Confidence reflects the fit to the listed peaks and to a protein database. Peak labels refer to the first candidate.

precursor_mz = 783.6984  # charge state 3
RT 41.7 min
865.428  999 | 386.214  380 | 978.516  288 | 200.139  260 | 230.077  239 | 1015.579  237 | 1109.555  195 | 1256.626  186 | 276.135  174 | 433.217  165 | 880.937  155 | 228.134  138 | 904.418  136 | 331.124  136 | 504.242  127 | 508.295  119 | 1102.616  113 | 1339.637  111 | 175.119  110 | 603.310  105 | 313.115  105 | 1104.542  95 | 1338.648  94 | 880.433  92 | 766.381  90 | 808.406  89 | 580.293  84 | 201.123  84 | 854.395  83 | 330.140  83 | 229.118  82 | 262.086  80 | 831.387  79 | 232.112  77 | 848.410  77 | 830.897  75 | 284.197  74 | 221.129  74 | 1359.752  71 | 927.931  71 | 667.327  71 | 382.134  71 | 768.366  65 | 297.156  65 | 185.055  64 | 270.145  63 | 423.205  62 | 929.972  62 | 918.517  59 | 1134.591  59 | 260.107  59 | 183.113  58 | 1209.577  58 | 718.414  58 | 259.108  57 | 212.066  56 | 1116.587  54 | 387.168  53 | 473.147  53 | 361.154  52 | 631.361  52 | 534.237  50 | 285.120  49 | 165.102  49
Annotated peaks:
175.119  y1
201.123  int. VE-CO
212.066  b2-H2O
229.118  int. VE
230.077  b2
232.112  int. C[Carbamidomethyl]V-CO
260.107  int. C[Carbamidomethyl]V
262.086  int. TC[Carbamidomethyl]
276.135  int. FQ
313.115  b3-H2O
331.124  b3
361.154  int. TC[Carbamidomethyl]V
386.214  y3
423.205  int. FQF
433.217  y7^2
473.147  b4-H2O
504.242  int. VEFQ
580.293  y4
667.327  y5
766.381  y12^2
768.366  y6
830.897  y13^2
848.410  y7-NH3
865.428  y7
880.433  y14^2
880.937  y14^2 isotope
929.972  y15^2
978.516  y8
1109.555  y9
1256.626  y10
Peptide candidates: {"DNTC[Carbamidomethyl]VVEFQFMLPTSH[Carbamidomethyl]PNR": "high"}
PTMs: carbamidomethylation on C4 and carbamidomethylation on H16
Formula: C101H153N29O32S2
Calculated mass: 2348.0678 Da
Precursor error: +2.4 ppm
Backbone bonds with an ion: 15 of 18
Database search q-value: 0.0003
Protein match: Acetyl-CoA carboxylase 1 (ACACA, Q13085)
Location: 1173-1191
Precursor neutral mass: 2348.073 Da
Residues the ladder does not order: D1-N2, F8-Q9, P17-N18

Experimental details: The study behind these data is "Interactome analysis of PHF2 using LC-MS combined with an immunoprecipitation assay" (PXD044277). The biological material was derived from Homo sapiens. Conditions of this sample: strain: HepG2; material: cells; genotype: overexpression of Flag/SBP-tagged PHF2; extract: streptavidin affinity pull-down; treatment: bait: Flag/SBP-PHF2. Proteins were proteolysed with trypsin. The instrument in this experiment was Q Exactive; ions were fragmented by HCD.